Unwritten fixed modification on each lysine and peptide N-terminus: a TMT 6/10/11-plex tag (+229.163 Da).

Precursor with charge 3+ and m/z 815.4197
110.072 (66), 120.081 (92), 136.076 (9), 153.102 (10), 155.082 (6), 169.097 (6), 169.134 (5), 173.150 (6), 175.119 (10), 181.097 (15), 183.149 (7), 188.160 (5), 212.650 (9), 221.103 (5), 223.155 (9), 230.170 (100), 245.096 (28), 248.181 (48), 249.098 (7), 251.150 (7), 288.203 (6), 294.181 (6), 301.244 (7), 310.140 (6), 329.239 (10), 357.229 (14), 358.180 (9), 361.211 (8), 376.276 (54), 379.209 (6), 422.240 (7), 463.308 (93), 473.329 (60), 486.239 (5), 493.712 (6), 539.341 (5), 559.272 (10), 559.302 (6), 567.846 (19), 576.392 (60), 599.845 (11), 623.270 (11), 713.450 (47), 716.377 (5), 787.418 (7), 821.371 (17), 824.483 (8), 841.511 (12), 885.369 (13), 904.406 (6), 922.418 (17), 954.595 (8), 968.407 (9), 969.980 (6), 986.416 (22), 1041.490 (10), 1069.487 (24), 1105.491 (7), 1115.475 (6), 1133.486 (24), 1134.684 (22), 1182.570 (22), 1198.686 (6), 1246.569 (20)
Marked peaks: y1 (376.276) | y2 (463.308) | y3 (576.392) | y4 (713.450) | y4 2+ (357.229) | y5 (841.511) | y6 (954.595) | y8 (1198.686) | y8 2+ (599.845) | b1 (361.211) | b3 (623.270) | b5 (885.369) | b6 (986.416) | b7 (1133.486) | b8 (1246.569) | y2-H2O 2+ (223.155) | y5-NH3 (824.483) | y8-CH4SO (1134.684) | y8-CH4SO 2+ (567.846) | b3-CH4SO (559.272) | b5-CH4SO (821.371) | b6-CH4SO (922.418) | b6-H2O (968.407) | b7-CH4SO (1069.487) | b7-H2O (1115.475) | b8-CH4SO (1182.570) | a7 (1105.491) | int PM(+15.99) (245.096) | int HI (251.150) | int LPM(+15.99) (358.180) | int LQH (379.209) | int PM(+15.99)LQ (486.239) | immonium H (110.072) | immonium F (120.081) | intact tag (230.170)
Call: MM(+15.99)DFDTFLPM(+15.99)LQHISK, probability 90%; M(+15.99)MDFDTFLPM(+15.99)LQHISK, probability 10%
Modifications: oxidation on M2 and oxidation on M10 | Molecular formula: C104[13C]8H176N22[15N]2O30S3 | Error: +0.7 ppm | Share of listed intensity explained: 75% | Bonds covered: 12 of 15 | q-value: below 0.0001 | Order not fixed by the main ion series: M2-D3, F4-D5, P9-M10

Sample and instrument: Organism: Equus caballus. Snap-frozen gluteal muscle in RIPA buffer; FASP trypsin digest; C18 desalting; TMT10 labelling, pooled; OFFGEL fractionation into 12 fractions; EASY-nLC 1200 C18 nano-LC; Q Exactive HF-X, top 20 HCD. Sample details: strain: Warmblood; material: gluteus medius muscle; mixed groups: myofibrillar myopathy and control horses in one TMT10 set; extract: RIPA buffer protein extract, tryptic peptides. The protease here was trypsin.